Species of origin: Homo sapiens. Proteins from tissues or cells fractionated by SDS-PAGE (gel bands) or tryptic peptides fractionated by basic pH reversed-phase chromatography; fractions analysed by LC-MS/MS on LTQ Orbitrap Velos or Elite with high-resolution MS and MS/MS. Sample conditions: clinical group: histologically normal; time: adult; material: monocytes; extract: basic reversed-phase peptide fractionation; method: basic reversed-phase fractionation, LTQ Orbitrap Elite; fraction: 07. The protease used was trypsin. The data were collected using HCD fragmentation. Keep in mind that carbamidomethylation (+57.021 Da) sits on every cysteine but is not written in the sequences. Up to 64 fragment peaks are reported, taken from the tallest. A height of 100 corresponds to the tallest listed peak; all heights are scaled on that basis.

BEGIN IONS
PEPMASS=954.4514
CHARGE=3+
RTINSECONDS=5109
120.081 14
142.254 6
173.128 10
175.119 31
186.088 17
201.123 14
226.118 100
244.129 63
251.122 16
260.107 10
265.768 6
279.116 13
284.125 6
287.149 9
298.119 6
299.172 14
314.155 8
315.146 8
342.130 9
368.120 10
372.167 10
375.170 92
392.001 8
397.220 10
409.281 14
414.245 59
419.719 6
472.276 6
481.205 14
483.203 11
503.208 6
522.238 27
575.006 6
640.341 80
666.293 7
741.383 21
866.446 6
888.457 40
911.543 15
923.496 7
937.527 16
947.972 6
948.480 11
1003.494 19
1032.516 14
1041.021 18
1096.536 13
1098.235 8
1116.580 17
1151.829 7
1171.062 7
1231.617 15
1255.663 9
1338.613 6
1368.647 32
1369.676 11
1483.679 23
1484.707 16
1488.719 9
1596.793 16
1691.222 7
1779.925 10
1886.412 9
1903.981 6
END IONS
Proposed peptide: (+43.01)-SLMFMQWGQLLDHDLDFTPEPAAR
Assignment confidence: 99%
Runners-up: -
Modifications: carbamylation on the N-terminus | Formula: C128H189N33O38S2 | Precursor error: +0.4 ppm | Explained intensity: 74% | Backbone bonds with an ion: 16 of 23 | Residues whose order the peaks leave open: S1-L2, M5-Q6, G8-L10, P19-E20, P21-A23
Fragment matches: imm F at 120.081, y1 at 175.119, int GQ at 186.088, b2-H2O at 226.118, b2 at 244.129, int MF-CO at 251.122, int MQ at 260.107, int MF at 279.116, int QW-CO at 287.149, int GQL at 299.172, int QW at 315.146, int DHD at 368.120, int QWG at 372.167, b3 at 375.170, y4-NH3 at 397.220, y4 at 414.245, int LDHD at 481.205, int MQWG at 503.208, b4 at 522.238, y6 at 640.341, y7 at 741.383, y8 at 888.457, y17++ at 947.972, y17++ iso1 at 948.480, y9 at 1003.494, y18++ at 1041.021, y19-NH3++ at 1096.536, y10 at 1116.580, y11 at 1231.617, y12 at 1368.647, y13 at 1483.679, y14 at 1596.793